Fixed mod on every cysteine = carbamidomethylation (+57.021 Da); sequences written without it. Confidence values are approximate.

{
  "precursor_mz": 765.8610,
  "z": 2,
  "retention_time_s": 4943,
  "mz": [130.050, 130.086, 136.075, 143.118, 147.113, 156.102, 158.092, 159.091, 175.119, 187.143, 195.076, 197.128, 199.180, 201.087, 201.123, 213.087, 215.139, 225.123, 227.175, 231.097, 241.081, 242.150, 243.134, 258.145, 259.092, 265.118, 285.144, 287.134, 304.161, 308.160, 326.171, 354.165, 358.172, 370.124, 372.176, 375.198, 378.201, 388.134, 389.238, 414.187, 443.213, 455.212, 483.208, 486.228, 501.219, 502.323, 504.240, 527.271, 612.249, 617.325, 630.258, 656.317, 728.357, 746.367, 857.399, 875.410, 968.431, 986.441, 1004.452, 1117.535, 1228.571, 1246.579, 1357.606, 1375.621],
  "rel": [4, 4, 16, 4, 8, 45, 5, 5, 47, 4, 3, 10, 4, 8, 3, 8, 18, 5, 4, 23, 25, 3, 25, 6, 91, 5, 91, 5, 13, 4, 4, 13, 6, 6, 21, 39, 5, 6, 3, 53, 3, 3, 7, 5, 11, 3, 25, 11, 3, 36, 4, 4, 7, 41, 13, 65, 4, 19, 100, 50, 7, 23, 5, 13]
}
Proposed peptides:
- [Acetyl]-IEELEEELEAER - 50%
- [Acetyl]-IEELEEEIEAER - 50%
Neutral mass: 1529.707 Da
Ions assigned (first sequence): 175.119 y1; 304.161 y2; 375.198 y3; 504.240 y4; 617.325 y5; 746.367 y6; 875.410 y7; 1004.452 y8; 1117.535 y9; 1246.579 y10; 1375.621 y11; 156.102 b1; 285.144 b2; 414.187 b3; 527.271 b4; 656.317 b5; 158.092 y1-NH3; 287.134 y2-NH3; 358.172 y3-NH3; 486.228 y4-H2O; 728.357 y6-H2O; 857.399 y7-H2O; 986.441 y8-H2O; 1228.571 y10-H2O; 1357.606 y11-H2O; 201.087 int(EA); 215.139 int(EL-CO); 225.123 int(EL-H2O); 231.097 int(EE-CO); 241.081 int(EE-H2O); 243.134 int(EL); 259.092 int(EE); 354.165 int(EEL-H2O); 370.124 int(EEE-H2O); 372.176 int(EEL); 388.134 int(EEE); 443.213 int(ELEA); 501.219 int(EELE)

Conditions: Sampled organism(s): Homo sapiens. Conditions of this sample: clinical group: histologically normal; time: fetal; material: heart; extract: SDS-PAGE gel protein fractionation; method: gel fractionation, LTQ Orbitrap Velos; fraction: 06. For digestion, trypsin was used. Fragmentation method: HCD.